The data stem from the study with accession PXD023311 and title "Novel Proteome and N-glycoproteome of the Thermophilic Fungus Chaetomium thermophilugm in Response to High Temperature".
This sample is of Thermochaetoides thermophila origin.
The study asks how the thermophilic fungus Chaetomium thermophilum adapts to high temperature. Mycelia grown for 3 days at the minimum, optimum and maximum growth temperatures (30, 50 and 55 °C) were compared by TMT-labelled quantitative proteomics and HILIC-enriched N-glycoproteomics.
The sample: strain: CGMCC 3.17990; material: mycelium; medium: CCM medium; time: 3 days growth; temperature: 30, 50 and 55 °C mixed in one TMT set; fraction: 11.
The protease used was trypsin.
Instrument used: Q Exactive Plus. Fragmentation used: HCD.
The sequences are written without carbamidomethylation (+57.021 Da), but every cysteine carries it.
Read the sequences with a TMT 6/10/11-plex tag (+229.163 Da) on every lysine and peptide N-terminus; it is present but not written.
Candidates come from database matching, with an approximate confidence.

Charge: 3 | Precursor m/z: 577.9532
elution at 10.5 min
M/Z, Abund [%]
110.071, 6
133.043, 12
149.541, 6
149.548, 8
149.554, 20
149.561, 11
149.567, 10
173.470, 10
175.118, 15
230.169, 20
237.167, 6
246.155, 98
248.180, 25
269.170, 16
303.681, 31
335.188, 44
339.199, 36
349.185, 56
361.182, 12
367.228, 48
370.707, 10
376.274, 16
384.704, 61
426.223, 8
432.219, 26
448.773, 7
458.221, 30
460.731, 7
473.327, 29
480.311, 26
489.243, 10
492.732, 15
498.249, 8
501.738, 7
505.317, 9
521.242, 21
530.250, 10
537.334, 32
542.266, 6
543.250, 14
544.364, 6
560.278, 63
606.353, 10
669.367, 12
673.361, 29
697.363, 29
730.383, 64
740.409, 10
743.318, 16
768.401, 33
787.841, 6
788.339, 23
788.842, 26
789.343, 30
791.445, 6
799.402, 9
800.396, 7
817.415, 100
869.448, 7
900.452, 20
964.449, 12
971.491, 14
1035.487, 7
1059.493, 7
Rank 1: HIGCAM(+15.99)SGLQADAR
Conf.: very strong, 99%
Close rivals: none
PTMs: oxidation on M6; Explained intensity: 68%; Bonds covered: 13 of 13; From protein: Proteasome alpha-type subunits domain-containing protein (CTHT_0029600, G0S8E5); Location: 89-102; Order not shown by the fragments: none
Assigned peaks: y8+ = 817.415, y2+ = 246.155, y7+ = 730.383, y5+ = 560.278, b5++ = 384.704, b4++ = 349.185, b1+ = 367.228, b5+ = 768.401, b3+ = 537.334, b6++ = 458.221, y6+ = 673.361, b4+ = 697.363, y4+ = 432.219, b2+ = 480.311, b8-H2O++ = 521.242, cleaved tag = 230.169, y9-CH4SO+ = 900.452, b3++ = 269.170, y1+ = 175.118, b7-H2O++ = 492.732, y5-NH3+ = 543.250, y10-CH4SO+ = 971.491, y9+ = 964.449, a4+ = 669.367, C(cam) immonium = 133.043, y3+ = 361.182, a5+ = 740.409, b8++ = 530.250, y8-H2O+ = 799.402, y10+ = 1035.487, b8+ = 1059.493, b7++ = 501.738, y5-H2O+ = 542.266, H immonium = 110.071